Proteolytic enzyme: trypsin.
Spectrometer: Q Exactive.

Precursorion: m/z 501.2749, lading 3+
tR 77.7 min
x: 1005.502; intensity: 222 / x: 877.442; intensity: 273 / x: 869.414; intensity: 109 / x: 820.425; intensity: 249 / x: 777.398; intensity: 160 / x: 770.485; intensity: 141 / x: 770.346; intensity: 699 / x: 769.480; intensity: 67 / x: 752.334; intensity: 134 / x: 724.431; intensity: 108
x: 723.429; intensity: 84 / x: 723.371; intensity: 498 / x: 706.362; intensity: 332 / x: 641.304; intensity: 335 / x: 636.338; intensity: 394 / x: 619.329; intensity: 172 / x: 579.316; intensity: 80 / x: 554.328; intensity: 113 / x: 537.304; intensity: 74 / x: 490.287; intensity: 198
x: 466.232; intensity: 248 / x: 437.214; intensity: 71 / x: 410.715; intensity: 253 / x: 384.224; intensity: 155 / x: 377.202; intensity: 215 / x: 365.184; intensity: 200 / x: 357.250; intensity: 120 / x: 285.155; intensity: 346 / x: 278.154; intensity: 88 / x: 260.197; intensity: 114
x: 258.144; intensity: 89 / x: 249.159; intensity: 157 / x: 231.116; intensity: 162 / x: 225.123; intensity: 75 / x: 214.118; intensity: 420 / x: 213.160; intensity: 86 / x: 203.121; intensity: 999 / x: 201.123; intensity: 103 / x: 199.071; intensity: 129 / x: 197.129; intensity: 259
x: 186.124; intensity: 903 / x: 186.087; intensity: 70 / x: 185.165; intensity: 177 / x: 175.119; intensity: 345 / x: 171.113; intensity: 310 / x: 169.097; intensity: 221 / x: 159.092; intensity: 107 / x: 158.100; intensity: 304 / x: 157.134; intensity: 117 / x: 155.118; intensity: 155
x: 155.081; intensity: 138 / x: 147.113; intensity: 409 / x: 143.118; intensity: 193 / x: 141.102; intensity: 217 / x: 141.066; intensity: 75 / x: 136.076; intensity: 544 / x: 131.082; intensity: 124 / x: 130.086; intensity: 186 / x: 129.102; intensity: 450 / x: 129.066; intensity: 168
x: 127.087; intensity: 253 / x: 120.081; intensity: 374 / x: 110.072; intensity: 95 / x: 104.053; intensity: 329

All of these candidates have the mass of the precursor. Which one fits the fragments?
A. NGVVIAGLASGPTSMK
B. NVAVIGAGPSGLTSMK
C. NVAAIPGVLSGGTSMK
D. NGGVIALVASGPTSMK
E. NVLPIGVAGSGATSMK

B = NVAVIGAGPSGLTSMK. Totals of matched b and y ions: 6 for A, 15 for B, 6 for C, 6 for D and 5 for E.

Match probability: 99%
Ions assigned:
ion	m/z
y1	147.113
y2	278.154
y3	365.184
y4	466.232
y5	579.316
y6	636.338
y7	723.371
y8	820.425
y8^2+	410.715
y9	877.442
y11	1005.502
b2	214.118
b3	285.155
b4	384.224
b6	554.328
y1-H2O	129.102
y1-NH3	130.086
b6-NH3	537.304
a2	186.124
int(GAG)	186.087
int(SGL)	258.144
immonium M	104.053